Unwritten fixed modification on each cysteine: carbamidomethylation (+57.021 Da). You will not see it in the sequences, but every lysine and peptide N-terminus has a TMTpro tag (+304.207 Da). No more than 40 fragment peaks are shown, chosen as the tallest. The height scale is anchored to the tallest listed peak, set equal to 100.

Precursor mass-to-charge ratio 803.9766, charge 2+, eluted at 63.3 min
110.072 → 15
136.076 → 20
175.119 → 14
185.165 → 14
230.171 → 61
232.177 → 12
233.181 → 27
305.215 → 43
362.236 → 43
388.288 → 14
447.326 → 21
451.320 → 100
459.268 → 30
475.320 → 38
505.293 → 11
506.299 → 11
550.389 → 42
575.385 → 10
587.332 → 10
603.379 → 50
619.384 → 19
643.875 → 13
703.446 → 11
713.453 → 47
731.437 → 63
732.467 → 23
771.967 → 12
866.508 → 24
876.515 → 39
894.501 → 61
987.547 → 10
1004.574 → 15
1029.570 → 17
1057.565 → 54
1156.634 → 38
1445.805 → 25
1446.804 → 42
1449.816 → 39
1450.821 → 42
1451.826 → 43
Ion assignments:
451.320  y1
550.389  y2
713.453  y3
876.515  y4
1004.574  y5
362.236  b1
475.320  b2
603.379  b3
731.437  b4
894.501  b5
1057.565  b6
1156.634  b7
987.547  y5-NH3
447.326  a2
575.385  a3
703.446  a4
866.508  a5
1029.570  a6
136.076  imm. Y
305.215  intact tag
ID: GLQQYYVK 99%
Modifications: only the fixed ones; Formula: C63[13C]14H121N13[15N]4O19; Monoisotopic mass: 1605.9376 Da; Error: +0.7 ppm; Termini: one end was not made by the enzyme

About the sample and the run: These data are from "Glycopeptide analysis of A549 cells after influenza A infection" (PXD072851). Sample details: organism: Homo sapiens; influenza A virus; strain: A549; material: cells; fraction: F14. The peptides result from digestion with trypsin. Note that fragmentation was by HCD.